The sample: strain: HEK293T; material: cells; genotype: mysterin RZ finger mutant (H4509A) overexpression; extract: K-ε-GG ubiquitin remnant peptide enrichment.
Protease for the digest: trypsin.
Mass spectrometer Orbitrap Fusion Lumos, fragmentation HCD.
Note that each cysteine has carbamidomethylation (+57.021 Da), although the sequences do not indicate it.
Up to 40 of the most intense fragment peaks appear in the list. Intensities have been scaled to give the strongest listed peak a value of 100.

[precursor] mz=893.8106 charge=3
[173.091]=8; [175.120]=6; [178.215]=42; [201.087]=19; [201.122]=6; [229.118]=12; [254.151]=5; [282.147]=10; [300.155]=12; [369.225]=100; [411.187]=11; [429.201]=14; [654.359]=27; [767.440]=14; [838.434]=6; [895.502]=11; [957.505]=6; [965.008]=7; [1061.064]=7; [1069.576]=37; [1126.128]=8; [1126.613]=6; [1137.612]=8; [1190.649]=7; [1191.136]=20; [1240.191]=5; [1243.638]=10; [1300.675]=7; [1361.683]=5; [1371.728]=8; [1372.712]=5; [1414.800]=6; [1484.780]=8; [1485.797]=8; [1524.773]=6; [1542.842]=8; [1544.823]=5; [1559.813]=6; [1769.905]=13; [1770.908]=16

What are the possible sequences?
EAVELPLTHFELYK[GG]QIGIDPPR (near certain, 99%)

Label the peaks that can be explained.
175.12 y1 +R, 369.23 y3 +PP, 654.36 y6 +GID, 767.44 y7 +I, 895.50 y8 +Q, 1300.68 y10 +YK[GG], 1542.84 y12 +EL, 1069.58 y17++, 1126.13 y18++ +L, 1190.65 y19++ +E, 1240.19 y20++ +V, 201.09 b2 +EA, 300.16 b3 +V, 429.20 b4 +E, 1137.61 b10, 1061.06 y17-NH3++, 282.15 b3-H2O, 411.19 b4-H2O, 1361.68 b12-H2O, 1524.77 b13-H2O, 173.09 a2, 229.12 int VE

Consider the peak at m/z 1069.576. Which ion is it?
m/z 1069.576: y17++, the last 17 residues (PLTHFELYKQIGIDPPR), charge 2+.

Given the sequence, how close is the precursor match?
From the calculated m/z, 893.8095, an error of +1.2 ppm follows.